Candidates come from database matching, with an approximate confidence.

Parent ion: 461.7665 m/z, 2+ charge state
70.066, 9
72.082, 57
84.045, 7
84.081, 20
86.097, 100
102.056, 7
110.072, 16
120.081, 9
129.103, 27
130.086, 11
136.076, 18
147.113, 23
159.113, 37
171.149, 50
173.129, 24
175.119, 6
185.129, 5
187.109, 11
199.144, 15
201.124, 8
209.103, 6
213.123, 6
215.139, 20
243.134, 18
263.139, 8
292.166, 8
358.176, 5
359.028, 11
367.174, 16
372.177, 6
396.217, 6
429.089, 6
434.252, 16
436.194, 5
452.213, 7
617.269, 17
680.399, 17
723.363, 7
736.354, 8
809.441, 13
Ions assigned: {"86.10": "immonium L/I", "129.10": "y1-H2O", "147.11": "y1", "215.14": "a2", "84.08": "immonium K-NH3", "136.08": "immonium Y", "243.13": "b2", "680.40": "y5", "809.44": "y6", "130.09": "y1-NH3", "102.06": "immonium E", "84.05": "immonium E-H2O", "372.18": "b3", "396.22": "y6-H2O^2"}
Candidates, best first:
* IEEIYKK	90%
Error: +1.4 ppm
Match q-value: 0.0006

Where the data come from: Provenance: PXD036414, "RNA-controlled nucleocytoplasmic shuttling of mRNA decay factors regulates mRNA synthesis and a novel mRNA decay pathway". Organism: Saccharomyces cerevisiae. FLAG-tagged Xrn1 interactome affinity purified from yeast, separated by SDS-PAGE, in-gel trypsin digestion, LC-MS/MS on Q Exactive. The sample: treatment: anti-FLAG pull-down (bait Xrn1-FLAG); extract: SDS-PAGE in-gel tryptic digest. Digestion: trypsin. Mass spectrometer: Q Exactive. Fragmentation method: HCD.